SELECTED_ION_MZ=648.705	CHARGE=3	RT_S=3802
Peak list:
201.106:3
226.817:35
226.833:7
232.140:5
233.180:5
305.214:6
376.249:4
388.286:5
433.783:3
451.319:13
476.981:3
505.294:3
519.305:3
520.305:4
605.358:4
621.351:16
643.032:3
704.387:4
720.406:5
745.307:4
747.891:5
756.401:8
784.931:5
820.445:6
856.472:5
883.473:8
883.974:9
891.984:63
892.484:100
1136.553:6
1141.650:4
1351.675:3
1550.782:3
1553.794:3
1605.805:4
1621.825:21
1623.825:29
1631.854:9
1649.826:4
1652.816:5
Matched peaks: 305.214 = whole tag | 376.249 = b1 | 451.319 = y1 | 505.294 = b2 | 643.032 = prec-NH3+++ | 704.387 = b4 | 720.406 = y10++ | 784.931 = y11++ | 1141.650 = y7
Potential peptides:
#1 (tmtpro)-AEAQVIIEQANK(tmtpro) and a sodium ion in place of a proton (+21.982 Da), position not fixed by the fragments (prob. 40%)
Precursor neutral mass: 1943.093 Da

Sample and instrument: enzyme=trypsin. The instrument was Orbitrap Fusion Lumos.